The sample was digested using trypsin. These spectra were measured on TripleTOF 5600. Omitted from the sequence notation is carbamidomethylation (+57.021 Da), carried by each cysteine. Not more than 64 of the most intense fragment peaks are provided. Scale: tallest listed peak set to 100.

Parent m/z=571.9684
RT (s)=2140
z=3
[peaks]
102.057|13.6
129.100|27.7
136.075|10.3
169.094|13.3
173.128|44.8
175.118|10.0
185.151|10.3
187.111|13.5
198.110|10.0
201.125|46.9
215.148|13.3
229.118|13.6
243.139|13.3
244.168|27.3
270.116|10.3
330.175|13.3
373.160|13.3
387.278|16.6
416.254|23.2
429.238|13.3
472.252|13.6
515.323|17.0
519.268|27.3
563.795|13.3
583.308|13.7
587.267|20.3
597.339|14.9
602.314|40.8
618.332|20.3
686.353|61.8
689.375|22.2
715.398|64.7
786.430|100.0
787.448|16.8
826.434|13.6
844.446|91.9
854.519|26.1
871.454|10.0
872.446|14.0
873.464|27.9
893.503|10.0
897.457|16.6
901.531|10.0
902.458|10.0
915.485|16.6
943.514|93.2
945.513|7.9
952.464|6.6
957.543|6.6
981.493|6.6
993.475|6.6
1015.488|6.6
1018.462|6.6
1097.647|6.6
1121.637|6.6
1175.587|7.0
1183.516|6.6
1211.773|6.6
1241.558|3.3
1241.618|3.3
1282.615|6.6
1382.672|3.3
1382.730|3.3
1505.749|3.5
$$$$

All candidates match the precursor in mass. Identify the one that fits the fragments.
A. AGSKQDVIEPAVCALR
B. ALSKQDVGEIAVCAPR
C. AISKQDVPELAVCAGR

AGSKQDVIEPAVCALR, candidate A. Matched b and y fragment ions: 9 for A, 5 for B and 1 for C.

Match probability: 99%
Annotated peaks: y1 = 175.118, y4 = 519.268, y5 = 618.332, y6 = 689.375, y7 = 786.430, y8 = 915.485, b5 = 472.252, b6 = 587.267, b7 = 686.353, y8-H2O = 897.457